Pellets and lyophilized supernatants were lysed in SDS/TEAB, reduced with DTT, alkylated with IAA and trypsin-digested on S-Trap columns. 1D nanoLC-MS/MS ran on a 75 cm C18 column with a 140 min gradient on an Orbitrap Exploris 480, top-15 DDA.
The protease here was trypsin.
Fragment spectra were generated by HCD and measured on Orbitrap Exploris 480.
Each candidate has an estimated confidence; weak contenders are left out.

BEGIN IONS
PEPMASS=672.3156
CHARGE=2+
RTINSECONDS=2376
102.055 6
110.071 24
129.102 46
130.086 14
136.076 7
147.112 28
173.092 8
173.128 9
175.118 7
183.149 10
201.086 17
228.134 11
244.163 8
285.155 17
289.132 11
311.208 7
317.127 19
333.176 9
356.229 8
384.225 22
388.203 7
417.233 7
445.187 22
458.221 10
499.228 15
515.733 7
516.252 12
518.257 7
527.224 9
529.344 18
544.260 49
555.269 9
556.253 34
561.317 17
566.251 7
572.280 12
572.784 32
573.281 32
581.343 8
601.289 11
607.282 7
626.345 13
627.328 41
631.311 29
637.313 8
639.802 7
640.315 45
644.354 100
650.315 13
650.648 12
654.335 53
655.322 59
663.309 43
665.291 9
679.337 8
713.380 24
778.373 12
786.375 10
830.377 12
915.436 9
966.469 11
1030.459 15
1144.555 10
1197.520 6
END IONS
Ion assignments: 129.102 -> y1-H2O+, 640.315 -> precursor-CH4SO++, 663.309 -> precursor-H2O++, 147.112 -> y1+, 110.071 -> imm H, 201.086 -> b2+, 1030.459 -> y9+, 130.086 -> y1-NH3+, 572.280 -> y10++, 778.373 -> y7+, 601.289 -> y6-CH4SO+, 458.221 -> y8++, 915.436 -> y8+, 333.176 -> y3+, 665.291 -> y6+, 173.092 -> a2+, 679.337 -> b6+, 515.733 -> y9++, 518.257 -> y5+, 566.251 -> b5+, 1197.520 -> b11+, 102.055 -> a1+
Candidate: EAIDHLM[+15.9949]ANGEK (near certain, 99%)
Modified residues: oxidation on M7
Molecular formula: C55H90N16O21S
Theoretical neutral mass: 1342.6187 Da
Bonds covered: 8 of 11
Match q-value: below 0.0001
Stretches of unproven order: E1-A2, A8-N9, G10-E11